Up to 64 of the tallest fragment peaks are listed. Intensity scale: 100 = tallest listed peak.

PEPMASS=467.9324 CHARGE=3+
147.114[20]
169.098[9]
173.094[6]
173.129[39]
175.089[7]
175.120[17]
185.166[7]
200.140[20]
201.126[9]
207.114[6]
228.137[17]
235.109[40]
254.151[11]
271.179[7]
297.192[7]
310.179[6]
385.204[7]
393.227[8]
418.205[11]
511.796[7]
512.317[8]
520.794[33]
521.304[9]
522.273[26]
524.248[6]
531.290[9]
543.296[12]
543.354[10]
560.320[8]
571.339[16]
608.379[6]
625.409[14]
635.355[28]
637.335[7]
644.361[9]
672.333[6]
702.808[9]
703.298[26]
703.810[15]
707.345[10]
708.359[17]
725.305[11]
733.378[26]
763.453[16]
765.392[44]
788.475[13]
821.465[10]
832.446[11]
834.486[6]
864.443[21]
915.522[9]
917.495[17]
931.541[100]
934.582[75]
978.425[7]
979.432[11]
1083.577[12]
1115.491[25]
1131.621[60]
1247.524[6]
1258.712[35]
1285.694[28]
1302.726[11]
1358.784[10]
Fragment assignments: 175.12 -> y1; 254.15 -> b2-NH3; 271.18 -> b2; 297.19 -> int(PAK); 393.23 -> y3; 522.27 -> y4; 635.36 -> y5; 763.45 -> y6; 834.49 -> y7; 931.54 -> y8; 1131.62 -> y10; 1285.69 -> y11-NH3; 1302.73 -> y11
Rank 1: VK[Carbamyl]AEPAKIEAFR (confidence 80%); else [Carbamyl]-VKAEPAKIEAFR (confidence 10%)
The peaks do not settle the modification site.
Taxon: Homo sapiens
Neutral mass: 1400.775 Da

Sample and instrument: The sample was taken from Homo sapiens. For digestion, trypsin was used. MS/MS acquired on Orbitrap Exploris 480. Fragments with a clear isotope pattern were recalculated as singly charged ions.